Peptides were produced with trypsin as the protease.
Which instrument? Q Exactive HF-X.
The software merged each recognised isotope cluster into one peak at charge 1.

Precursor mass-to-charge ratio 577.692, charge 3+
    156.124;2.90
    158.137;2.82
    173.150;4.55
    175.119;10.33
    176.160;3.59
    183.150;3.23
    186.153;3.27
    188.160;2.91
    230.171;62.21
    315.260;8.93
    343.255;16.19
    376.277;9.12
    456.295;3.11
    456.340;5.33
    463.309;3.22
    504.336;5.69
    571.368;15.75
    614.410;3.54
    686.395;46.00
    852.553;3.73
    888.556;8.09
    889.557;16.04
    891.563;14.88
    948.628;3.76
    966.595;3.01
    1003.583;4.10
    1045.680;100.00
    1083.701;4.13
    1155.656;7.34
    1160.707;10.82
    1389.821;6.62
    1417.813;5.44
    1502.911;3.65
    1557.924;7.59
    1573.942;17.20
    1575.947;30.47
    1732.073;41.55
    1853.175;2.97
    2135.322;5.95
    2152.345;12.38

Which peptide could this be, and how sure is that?
  [TMT6plex]-LLDDPSK[TMT6plex]QK[TMT6plex] | 0.99

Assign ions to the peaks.
376.277 -> y1, 504.336 -> y2, 948.628 -> y4, 1045.680 -> y5, 1160.707 -> y6, 343.255 -> b1, 456.340 -> b2, 571.368 -> b3, 686.395 -> b4, 315.260 -> a1, 230.171 -> cleaved tag

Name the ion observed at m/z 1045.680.
m/z 1045.680 represents y5, namely the last 5 residues (PSKQK), charge 1+.

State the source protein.
SWI/SNF-related matrix-associated actin-dependent regulator of chromatin subfamily D member 2 (SMARCD2, Q92925), residues 238 to 246; number of other genes with the same peptide: 1.